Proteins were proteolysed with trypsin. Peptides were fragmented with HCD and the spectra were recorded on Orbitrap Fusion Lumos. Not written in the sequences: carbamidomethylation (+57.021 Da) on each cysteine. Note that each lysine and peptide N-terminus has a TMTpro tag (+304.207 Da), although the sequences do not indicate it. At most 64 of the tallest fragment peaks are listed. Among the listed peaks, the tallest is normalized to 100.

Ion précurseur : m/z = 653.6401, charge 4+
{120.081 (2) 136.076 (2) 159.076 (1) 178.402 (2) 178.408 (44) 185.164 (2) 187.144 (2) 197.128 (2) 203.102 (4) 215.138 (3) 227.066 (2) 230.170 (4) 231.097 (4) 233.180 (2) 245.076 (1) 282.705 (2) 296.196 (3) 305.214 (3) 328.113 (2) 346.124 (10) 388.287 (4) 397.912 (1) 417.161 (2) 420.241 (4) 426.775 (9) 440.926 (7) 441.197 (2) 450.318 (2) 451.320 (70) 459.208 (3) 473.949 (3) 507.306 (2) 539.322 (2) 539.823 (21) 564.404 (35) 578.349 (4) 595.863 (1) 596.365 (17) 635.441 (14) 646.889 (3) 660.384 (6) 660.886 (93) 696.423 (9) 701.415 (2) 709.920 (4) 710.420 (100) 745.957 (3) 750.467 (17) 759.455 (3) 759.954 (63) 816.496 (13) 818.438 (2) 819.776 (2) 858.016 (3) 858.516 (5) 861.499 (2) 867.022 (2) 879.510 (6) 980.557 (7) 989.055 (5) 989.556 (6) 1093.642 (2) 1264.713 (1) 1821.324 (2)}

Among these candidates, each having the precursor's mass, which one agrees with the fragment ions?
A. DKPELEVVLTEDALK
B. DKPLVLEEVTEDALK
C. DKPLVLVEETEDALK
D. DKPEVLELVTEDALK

A, that is, DKPELEVVLTEDALK.

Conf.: 99%
Interpreted peaks: 451.320 (y(1)) | 564.404 (y(2)) | 282.705 (y(2) 2+) | 635.441 (y(3)) | 750.467 (y(4)) | 879.510 (y(5)) | 980.557 (y(6)) | 1093.642 (y(7)) | 420.241 (b(1)) | 426.775 (b(2) 2+) | 539.823 (b(4) 2+) | 596.365 (b(5) 2+) | 660.886 (b(6) 2+) | 710.420 (b(7) 2+) | 759.954 (b(8) 2+) | 816.496 (b(9) 2+) | 867.022 (b(10) 2+) | 989.055 (b(12) 2+) | 861.499 (y(5)-H2O) | 701.415 (b(7)-H2O 2+) | 858.016 (b(10)-H2O 2+) | 187.144 (int LT-CO) | 197.128 (int LT-H2O) | 203.102 (int TE-CO) | 215.138 (int LT) | 227.066 (int ED-H2O) | 231.097 (int TE) | 245.076 (int ED) | 328.113 (int TED-H2O) | 346.124 (int TED) | 417.161 (int TEDA) | 459.208 (int LTED) | 305.214 (tag ion) | 858.516 (b(10)-H2O 2+ isotope) | 989.556 (b(12) 2+ isotope)